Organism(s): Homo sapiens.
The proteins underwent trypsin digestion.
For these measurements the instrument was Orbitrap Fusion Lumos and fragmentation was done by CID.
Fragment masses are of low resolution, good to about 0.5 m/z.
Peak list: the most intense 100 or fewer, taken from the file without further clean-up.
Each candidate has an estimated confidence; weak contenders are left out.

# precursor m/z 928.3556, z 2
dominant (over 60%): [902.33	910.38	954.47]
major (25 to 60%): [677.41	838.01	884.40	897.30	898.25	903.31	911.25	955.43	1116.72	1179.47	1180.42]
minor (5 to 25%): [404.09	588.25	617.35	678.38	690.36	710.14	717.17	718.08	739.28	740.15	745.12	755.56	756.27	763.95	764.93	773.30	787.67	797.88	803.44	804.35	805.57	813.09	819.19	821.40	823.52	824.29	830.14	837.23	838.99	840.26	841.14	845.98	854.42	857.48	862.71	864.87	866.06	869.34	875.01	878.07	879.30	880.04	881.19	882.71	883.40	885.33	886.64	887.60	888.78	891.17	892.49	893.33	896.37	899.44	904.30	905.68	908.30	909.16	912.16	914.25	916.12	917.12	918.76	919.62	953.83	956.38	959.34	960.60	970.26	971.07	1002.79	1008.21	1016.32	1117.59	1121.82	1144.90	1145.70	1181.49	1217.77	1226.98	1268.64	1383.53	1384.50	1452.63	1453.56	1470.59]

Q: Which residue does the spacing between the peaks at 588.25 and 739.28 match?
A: The gap is 151.03, which matches cysteine (C) with trioxidation, residue mass 150.99.

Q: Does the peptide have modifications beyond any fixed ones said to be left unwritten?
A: Yes, it has carbamidomethylation on C2 and trioxidation on C6.

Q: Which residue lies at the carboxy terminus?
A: Y = tyrosine.

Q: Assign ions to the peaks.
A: y(6) 677.41, y(7) 840.26, y(8) 897.30, y(9) 954.47, b(3) 404.09, b(5) 588.25, b(6) 739.28, b(7) 902.33, b(8) 959.34, b(9) 1016.32, b(10) 1179.47, b(12) 1383.53, b(13) 1470.59, b(7)-18 884.40, y(13) or b(13)-18 1452.63, precursor-18^2+ 919.62, y(6) isotope 678.38, b(7) isotope 903.31, y(9) isotope 955.43, b(10) isotope 1180.42

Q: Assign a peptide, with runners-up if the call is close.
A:
1) SC(+57.02)RPSC(+47.98)YGGYGFSGFY 90%

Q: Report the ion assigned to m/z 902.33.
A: The ion b(7) gives the peak at m/z 902.33; it corresponds to the first 7 residues (SCRPSCY), charge 1+.

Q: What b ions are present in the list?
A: b3, b5, b6, b7, b8, b9, b10, b12 and b13.

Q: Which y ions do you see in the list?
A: y6, y7, y8 and y9.

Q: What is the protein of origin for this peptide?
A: Keratin-associated protein 19-5 (KRTAP19-5, Q3LI72), residues 57 to 72.